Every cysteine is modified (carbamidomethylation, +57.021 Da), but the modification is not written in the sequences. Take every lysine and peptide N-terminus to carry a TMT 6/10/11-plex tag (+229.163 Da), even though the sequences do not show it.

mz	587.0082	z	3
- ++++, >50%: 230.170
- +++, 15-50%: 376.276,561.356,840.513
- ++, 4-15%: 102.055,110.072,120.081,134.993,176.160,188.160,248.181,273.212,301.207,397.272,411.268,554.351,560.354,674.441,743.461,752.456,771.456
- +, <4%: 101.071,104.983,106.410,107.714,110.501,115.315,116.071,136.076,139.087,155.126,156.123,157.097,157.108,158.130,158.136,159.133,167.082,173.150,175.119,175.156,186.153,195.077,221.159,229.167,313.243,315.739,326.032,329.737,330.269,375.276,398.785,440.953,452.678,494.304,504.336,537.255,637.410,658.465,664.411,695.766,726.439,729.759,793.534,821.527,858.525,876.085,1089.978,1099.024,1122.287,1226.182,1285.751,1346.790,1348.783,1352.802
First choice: AKYPS[Phospho]LGQK
How sure: 99%
Mods: phosphorylation on S5 | Elemental formula: C69[13C]12H135N15[15N]3O22P | Precursor error: -1.2 ppm | Intensity explained: 57% | Protein match: Alpha-endosulfine (ENSA, O43768) | Position in protein: 39-47 | Protein's organism: Homo sapiens | Precursor neutral mass: 1758.003 Da | Order taken from the database: P4-S5
Ion assignments: y1 376.276, y2 504.336, y3 561.356, y4 674.441, b1 301.207, b2 658.465, b2++ 329.737, b3 821.527, b3++ 411.268, y5-H3PO4 743.461, y6-H3PO4 840.513, b5-H3PO4++ 494.304, a1 273.212, a3 793.534, precursor-H3PO4+++ 554.351, Q immonium 101.071, Y immonium 136.076, intact tag 230.170

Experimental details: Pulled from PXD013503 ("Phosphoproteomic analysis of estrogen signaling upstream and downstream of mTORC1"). Sample: Homo sapiens. The study examines how estrogen signaling in breast cancer cells acts upstream and downstream of mTORC1 by comparing phosphoproteomes of cells treated with estrogen alone or with estrogen plus the mTOR inhibitor rapamycin. The samples were TMT-labelled and pooled, and each run holds all conditions mixed. Recorded for this sample: strain: MCF-7; material: cells; mixed conditions: estrogen; estrogen plus rapamycin. Analysis was carried out on Q Exactive.